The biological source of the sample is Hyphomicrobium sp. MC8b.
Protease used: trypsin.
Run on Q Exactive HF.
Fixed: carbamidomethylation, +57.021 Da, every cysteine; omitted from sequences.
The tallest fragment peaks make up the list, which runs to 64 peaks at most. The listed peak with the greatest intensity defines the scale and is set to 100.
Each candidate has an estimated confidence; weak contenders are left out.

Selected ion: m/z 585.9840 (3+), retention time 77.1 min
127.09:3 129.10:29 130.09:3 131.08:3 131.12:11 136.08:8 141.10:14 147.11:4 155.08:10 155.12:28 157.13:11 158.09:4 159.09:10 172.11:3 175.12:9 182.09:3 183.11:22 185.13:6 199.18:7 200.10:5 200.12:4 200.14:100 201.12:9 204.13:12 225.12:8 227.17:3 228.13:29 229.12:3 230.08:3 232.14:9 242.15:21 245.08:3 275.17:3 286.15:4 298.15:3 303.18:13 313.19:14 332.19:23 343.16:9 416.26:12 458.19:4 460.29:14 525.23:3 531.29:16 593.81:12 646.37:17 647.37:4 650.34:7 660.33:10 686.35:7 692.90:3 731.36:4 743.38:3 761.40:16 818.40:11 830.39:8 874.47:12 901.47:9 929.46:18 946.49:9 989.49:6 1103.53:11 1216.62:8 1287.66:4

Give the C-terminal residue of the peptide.
Residue: lysine (K).

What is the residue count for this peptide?
It has 16 residues.

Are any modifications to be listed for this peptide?
No, there is none to report.

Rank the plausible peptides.
1) NIIQALNDLDWKGAGK: 99%

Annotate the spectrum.
a2 200.14, b2 228.13, y1-18 129.10, y4 332.19, y6 646.37, y7 761.40, internal IQA 313.19, y5 460.29, y2 204.13, y8 874.47, y10 1103.53, imm W 159.09, internal LND 343.16, y11 1216.62, y9 989.49, internal NDLD 458.19, y12 1287.66, y1 147.11, y1-17 130.09, y7-18 743.38, y3 275.17

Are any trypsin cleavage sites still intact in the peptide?
1 altogether: after K12.

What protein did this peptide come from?
Citryl-CoA lyase (HYPDE_38943, N0B8U3, Hyphomicrobium denitrificans), residues 58 to 73.

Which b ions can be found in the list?
b2.